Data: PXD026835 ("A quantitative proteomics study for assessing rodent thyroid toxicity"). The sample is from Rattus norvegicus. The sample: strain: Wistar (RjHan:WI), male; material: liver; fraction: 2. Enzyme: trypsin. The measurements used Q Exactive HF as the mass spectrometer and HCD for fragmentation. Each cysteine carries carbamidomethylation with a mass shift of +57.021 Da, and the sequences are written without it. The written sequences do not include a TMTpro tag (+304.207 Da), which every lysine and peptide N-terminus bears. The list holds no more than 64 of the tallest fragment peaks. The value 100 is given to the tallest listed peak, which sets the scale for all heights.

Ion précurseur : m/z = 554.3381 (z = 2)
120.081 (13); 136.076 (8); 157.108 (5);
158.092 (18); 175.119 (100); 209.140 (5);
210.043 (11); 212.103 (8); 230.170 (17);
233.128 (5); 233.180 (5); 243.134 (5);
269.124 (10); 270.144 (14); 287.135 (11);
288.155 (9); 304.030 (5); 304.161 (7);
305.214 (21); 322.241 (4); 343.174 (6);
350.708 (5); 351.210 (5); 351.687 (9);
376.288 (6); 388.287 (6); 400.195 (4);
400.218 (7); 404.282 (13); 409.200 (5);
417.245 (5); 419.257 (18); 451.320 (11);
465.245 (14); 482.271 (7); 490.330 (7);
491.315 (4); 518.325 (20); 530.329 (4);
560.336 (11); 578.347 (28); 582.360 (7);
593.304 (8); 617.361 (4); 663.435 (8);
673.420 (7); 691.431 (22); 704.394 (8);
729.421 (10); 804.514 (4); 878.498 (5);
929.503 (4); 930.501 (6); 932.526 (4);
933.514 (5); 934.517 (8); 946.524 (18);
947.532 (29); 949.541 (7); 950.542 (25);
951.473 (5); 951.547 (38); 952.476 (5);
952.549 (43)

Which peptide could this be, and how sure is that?
VSSLIER, 99%

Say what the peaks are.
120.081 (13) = ?; 136.076 (8) = ?; 157.108 (5) = y1-H2O;
158.092 (18) = y1-NH3; 175.119 (100) = y1; 209.140 (5) = ?;
210.043 (11) = ?; 212.103 (8) = ?; 230.170 (17) = ?;
233.128 (5) = ?; 233.180 (5) = ?; 243.134 (5) = ?;
269.124 (10) = ?; 270.144 (14) = int SSL-H2O; 287.135 (11) = y2-NH3;
288.155 (9) = int SSL; 304.030 (5) = ?; 304.161 (7) = y2;
305.214 (21) = intact tag; 322.241 (4) = ?; 343.174 (6) = ?;
350.708 (5) = ?; 351.210 (5) = ?; 351.687 (9) = ?;
376.288 (6) = a1; 388.287 (6) = ?; 400.195 (4) = ?;
400.218 (7) = y3-NH3; 404.282 (13) = b1; 409.200 (5) = ?;
417.245 (5) = y3; 419.257 (18) = ?; 451.320 (11) = ?;
465.245 (14) = ?; 482.271 (7) = ?; 490.330 (7) = ?;
491.315 (4) = b2; 518.325 (20) = ?; 530.329 (4) = y4;
560.336 (11) = b3-H2O; 578.347 (28) = b3; 582.360 (7) = ?;
593.304 (8) = ?; 617.361 (4) = y5; 663.435 (8) = a4;
673.420 (7) = b4-H2O; 691.431 (22) = b4; 704.394 (8) = y6;
729.421 (10) = ?; 804.514 (4) = b5; 878.498 (5) = ?;
929.503 (4) = ?; 930.501 (6) = ?; 932.526 (4) = ?;
933.514 (5) = ?; 934.517 (8) = ?; 946.524 (18) = ?;
947.532 (29) = ?; 949.541 (7) = ?; 950.542 (25) = ?;
951.473 (5) = ?; 951.547 (38) = ?; 952.476 (5) = ?;
952.549 (43) = ?

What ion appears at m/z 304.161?
m/z: 304.161 | Ion: y2 | Description: the last 2 residues (ER), charge 1+

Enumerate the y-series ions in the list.
y1, y2, y3, y4, y5 and y6.